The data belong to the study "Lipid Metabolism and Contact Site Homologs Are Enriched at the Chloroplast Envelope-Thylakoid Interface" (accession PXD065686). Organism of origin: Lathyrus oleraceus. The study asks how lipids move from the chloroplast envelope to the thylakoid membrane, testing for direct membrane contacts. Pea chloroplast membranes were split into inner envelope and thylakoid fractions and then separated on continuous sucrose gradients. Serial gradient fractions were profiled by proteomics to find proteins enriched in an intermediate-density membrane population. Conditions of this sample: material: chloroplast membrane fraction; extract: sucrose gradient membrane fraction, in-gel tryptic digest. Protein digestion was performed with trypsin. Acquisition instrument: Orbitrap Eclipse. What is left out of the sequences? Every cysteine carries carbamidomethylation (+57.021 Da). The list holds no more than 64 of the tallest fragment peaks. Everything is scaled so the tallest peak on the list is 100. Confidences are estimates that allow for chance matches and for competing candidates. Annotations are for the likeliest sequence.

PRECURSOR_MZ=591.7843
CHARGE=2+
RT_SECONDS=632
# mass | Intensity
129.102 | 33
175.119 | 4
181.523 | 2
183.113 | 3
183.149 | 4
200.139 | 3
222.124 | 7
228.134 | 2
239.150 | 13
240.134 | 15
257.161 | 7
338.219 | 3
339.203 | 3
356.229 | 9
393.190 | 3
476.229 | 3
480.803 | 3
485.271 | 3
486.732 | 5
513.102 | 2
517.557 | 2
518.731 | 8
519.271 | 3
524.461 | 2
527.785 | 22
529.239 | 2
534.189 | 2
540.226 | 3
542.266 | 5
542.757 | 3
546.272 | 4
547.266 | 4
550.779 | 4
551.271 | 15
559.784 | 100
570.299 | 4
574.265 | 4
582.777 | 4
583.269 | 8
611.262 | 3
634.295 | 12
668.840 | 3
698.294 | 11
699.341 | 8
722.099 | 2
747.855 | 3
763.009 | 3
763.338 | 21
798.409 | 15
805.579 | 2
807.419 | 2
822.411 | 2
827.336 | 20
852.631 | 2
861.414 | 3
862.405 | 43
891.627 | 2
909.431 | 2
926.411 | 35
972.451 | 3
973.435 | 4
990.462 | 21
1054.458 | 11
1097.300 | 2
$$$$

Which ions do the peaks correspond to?
559.784 is precursor-CH4SO²⁺, 862.405 is y8-CH4SO, 926.411 is y8, 763.338 is y7-CH4SO, 990.462 is y9-CH4SO, 827.336 is y7, 240.134 is b2-NH3, 239.150 is b2-H2O, 634.295 is y6-CH4SO, 698.294 is y6, 1054.458 is y9, 356.229 is b3, 583.269 is precursor-NH3²⁺, 518.731 is y9-H2O²⁺, 257.161 is b2, 175.119 is y1, 582.777 is precursor-H2O²⁺, 547.266 is y5-CH4SO, 611.262 is y5, 861.414 is b8, 485.271 is b4, 339.203 is b3-NH3, 540.226 is y4, 476.229 is y4-CH4SO, 338.219 is b3-H2O, 393.190 is y3

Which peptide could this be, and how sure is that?
- KQVESAM[Oxidation]AM[Oxidation]R | 0.99

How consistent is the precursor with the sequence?
+0.6 ppm, based on a calculated m/z of 591.7839.

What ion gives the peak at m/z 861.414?
mz=861.414; ion=b8; description=the first 8 residues (KQVESAMA), charge 1+